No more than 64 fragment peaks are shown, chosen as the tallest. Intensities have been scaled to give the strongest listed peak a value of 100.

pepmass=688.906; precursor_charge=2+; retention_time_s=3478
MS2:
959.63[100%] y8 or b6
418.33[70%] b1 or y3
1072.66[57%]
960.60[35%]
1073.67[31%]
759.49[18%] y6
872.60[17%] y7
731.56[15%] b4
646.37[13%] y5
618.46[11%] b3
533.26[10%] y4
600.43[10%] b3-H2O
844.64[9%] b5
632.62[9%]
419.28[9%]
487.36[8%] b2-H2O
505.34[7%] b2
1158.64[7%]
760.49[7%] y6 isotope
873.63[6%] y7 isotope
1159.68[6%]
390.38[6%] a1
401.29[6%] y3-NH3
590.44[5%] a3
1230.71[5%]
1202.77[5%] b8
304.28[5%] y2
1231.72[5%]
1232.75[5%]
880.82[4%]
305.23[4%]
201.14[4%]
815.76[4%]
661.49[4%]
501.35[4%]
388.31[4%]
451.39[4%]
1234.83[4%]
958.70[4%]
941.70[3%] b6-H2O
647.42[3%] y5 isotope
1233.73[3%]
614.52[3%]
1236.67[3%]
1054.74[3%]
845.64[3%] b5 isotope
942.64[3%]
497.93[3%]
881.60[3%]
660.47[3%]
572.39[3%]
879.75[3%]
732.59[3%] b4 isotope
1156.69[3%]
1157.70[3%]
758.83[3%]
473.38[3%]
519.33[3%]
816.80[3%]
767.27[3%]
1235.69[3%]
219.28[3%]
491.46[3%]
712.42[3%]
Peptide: (+304.21)-LSLLLDNER, 99%
Share of listed intensity explained: 56%; Bonds covered: 6 of 8; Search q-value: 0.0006; Order taken from the database: L1-S2, D6-N7

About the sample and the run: The sample material stems from Rattus rattus. Sample conditions: material: INS-1E insulinoma cells; strain: INS-1E. Proteins were cut into peptides with trypsin. Recorded with CID fragmentation (instrument: LTQ Orbitrap Velos). The fragment scans are low resolution (about ±0.5 m/z).